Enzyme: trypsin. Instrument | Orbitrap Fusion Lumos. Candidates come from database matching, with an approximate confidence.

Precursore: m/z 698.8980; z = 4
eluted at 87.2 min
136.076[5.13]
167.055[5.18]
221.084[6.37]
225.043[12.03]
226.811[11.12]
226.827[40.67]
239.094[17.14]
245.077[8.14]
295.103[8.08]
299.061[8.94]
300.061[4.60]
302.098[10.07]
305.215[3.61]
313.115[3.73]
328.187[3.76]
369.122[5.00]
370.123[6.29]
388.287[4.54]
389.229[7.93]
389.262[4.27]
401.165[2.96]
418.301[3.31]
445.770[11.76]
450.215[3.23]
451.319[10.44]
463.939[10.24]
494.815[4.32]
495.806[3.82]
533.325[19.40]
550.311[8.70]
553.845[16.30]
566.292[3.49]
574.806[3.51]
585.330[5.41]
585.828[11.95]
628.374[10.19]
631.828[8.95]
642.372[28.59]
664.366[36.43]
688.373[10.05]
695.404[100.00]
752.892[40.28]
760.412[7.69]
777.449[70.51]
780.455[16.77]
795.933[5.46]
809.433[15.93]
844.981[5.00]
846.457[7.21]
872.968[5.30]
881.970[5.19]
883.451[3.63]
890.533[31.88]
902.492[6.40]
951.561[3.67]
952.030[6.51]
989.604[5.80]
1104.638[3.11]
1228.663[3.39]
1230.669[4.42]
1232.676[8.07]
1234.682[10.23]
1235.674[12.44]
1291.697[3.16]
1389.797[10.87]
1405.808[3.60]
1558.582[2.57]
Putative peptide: [+304.2071]-IDMIIVDEGIPADSLEGLRK[+304.2071]
Chance of being right: 99%
Modifications: a TMTpro tag on the N-terminus and a TMTpro tag on K20
Chemical formula: C111[13C]14H212N26[15N]4O38S
Precursor mass error: -0.8 ppm
Cleavages seen: 12 of 19
Precursor neutral mass: 2791.563 Da
Order taken from the database: G9-I10, P11-D13, S14-E16, G17-R19
Annotation: 451.32 y1 | 389.26 y4++ | 553.85 y7++ | 1389.80 y10 | 695.40 y10++ | 463.94 y10+++ | 780.46 y12++ | 844.98 y13++ | 902.49 y14++ | 952.03 y15++ | 418.30 b1 | 533.33 b2 | 664.37 b3 | 777.45 b4 | 890.53 b5 | 989.60 b6 | 1104.64 b7 | 245.08 DE internal | 302.10 DEG internal | 328.19 IVD internal | 401.17 VDEG internal | 305.22 tag ion